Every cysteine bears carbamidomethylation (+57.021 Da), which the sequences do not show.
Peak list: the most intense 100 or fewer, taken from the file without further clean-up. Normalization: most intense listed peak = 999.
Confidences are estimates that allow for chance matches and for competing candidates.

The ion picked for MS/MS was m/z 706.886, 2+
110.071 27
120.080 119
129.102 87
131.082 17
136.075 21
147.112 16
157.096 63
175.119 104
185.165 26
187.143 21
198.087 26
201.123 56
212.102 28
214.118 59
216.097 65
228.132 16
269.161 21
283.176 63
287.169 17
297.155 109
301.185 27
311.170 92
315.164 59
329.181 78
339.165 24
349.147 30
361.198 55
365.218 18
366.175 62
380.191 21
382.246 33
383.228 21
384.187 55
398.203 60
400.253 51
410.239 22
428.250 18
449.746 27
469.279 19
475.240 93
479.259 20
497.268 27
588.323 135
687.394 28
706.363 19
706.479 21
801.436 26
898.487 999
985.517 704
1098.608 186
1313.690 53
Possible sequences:
#1 VGGTLSPNVLNWR, 99%
Molecular formula: C63H101N19O18 | Monoisotopic mass: 1411.7572 Da | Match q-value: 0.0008 | Observed mass: 1411.757 Da | Peptide ends: one end was not made by the enzyme | Residues the ladder does not order: none
Fragment assignments: 898.487: y(7) | 985.517: y(8) | 1098.608: y(9) | 588.323: y(4) | 297.155: b(4)-H2O | 175.119: y(1) | 475.240: y(3) | 311.170: internal PNV | 129.102: a(2) | 329.181: internal GGTL | 216.097: internal GGT | 157.096: b(2) | 398.203: internal SPNV | 315.164: b(4) | 214.118: b(3) | 201.123: internal LS | 361.198: y(2) | 1313.690: y(12) | 400.253: a(5) | 212.102: internal PN | 687.394: y(5) | 497.268: b(6)-H2O | 449.746: y(7)++ | 801.436: y(6) | 198.087: internal GGT-H2O | 410.239: b(5)-H2O | 428.250: b(5) | 287.169: a(4) | 228.132: internal LN

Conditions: The peptides come from proteins digested with trypsin. The mass spectrometer was Q Exactive Plus.